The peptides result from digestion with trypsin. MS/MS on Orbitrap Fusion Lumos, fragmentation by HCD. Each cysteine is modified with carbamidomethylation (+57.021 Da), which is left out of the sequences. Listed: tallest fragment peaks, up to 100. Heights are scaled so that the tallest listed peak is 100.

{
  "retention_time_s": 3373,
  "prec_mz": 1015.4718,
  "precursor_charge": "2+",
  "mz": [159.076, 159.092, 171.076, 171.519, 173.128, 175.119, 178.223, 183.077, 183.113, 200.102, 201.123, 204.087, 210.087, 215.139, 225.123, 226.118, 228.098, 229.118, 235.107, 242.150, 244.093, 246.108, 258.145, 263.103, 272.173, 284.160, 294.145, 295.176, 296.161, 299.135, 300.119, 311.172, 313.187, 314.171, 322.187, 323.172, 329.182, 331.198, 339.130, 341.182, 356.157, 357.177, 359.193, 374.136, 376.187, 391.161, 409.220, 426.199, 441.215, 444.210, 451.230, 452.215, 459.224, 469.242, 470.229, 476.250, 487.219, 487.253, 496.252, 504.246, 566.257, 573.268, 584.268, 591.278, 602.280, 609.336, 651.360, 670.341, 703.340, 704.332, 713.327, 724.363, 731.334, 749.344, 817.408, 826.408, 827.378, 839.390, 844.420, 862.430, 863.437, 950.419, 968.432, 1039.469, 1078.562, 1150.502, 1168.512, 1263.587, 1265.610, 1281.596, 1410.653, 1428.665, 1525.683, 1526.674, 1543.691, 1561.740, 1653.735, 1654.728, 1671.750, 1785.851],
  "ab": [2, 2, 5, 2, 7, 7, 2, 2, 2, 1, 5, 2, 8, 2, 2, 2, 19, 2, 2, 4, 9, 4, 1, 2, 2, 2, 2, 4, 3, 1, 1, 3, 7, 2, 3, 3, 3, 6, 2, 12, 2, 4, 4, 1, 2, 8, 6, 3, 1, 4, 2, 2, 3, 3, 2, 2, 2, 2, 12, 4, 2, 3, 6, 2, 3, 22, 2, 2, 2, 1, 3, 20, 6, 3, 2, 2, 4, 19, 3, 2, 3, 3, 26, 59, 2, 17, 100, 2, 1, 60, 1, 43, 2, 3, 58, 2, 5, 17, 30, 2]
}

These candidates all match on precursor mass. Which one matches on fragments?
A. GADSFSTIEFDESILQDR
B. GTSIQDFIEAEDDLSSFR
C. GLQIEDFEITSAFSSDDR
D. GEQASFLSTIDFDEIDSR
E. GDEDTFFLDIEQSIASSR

B, sequence GTSIQDFIEAEDDLSSFR. The matched b and y ions number 2 for A, 21 for B, 1 for C, 3 for D and 1 for E.

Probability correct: 99%
Labelled peaks: y10 at 1168.51, y11 at 1281.60, y9 at 1039.47, y13 at 1543.69, y12 at 1428.67, y14 at 1671.75, y8 at 968.43, y5 at 609.34, y6 at 724.36, y7 at 839.39, b3-H2O at 228.10, y10-H2O at 1150.50, y14-NH3 at 1654.73, b4-H2O at 341.18, y4 at 496.25, int. QD at 244.09, int. QDF at 391.16, y1 at 175.12, int. SI-CO at 173.13, y3 at 409.22, b7-H2O at 731.33, b6-H2O at 584.27, a4 at 331.20, y14-H2O at 1653.74, int. SI at 201.12, int. IQ at 242.15, y14-H2O++ at 827.38, b4 at 359.19, int. IQD at 357.18, int. SIQD at 444.21, int. IQDF at 504.25, b3 at 246.11, y2 at 322.19, int. SIQ at 329.18, b5-H2O at 469.24, y13-NH3 at 1526.67, b8-H2O at 844.42, b7 at 749.34, b6 at 602.28, int. SIQ-H2O at 311.17, y8-H2O at 950.42, int. IEA-H2O at 296.16, y13-H2O at 1525.68, b8 at 862.43, b2 at 159.08, y11-H2O at 1263.59, b5-NH3 at 470.23, int. SI-H2O at 183.11, int. DF at 263.10, int. SF at 235.11, int. DFI at 376.19, int. DL at 229.12, b5 at 487.25, int. IEA at 314.17, y12-H2O at 1410.65